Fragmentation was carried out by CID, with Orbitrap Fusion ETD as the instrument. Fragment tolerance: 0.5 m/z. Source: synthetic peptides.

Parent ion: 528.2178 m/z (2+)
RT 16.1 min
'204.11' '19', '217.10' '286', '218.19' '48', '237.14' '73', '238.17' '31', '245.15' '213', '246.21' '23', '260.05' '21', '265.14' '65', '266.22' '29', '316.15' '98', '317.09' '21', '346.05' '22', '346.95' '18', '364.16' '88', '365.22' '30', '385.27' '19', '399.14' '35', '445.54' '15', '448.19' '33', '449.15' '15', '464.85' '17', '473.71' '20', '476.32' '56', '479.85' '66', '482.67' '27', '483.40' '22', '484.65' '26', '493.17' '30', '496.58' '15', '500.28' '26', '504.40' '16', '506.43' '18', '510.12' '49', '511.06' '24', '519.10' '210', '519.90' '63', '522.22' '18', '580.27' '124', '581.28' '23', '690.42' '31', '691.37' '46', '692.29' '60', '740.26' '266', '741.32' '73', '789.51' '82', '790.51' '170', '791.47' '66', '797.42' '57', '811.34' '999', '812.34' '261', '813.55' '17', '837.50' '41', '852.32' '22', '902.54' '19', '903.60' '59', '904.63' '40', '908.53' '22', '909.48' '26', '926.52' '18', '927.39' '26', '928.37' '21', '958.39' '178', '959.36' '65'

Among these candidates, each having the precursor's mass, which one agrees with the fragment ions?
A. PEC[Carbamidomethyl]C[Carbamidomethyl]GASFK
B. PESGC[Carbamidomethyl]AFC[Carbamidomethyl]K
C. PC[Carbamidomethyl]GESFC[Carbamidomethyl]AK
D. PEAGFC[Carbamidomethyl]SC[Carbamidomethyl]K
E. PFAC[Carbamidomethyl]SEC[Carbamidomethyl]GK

E. Counting the matched b and y ions gives 3 for A, 3 for B, 5 for C, 3 for D and 14 for E.

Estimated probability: 99%
Assigned peaks: 204.11 is y2+ | 217.10 is a2+ | 245.15 is b2+ | 316.15 is b3+ | 364.16 is y3+ | 365.22 is y3+ iso1 | 448.19 is a4+ | 479.85 is y8++ | 493.17 is y4+ | 519.10 is precursor-H2O++ | 580.27 is y5+ | 581.28 is y5+ iso1 | 692.29 is b6+ | 740.26 is y6+ | 741.32 is y6+ iso1 | 811.34 is y7+ | 812.34 is y7+ iso1 | 852.32 is b7+ | 909.48 is b8+ | 958.39 is y8+ | 959.36 is y8+ iso1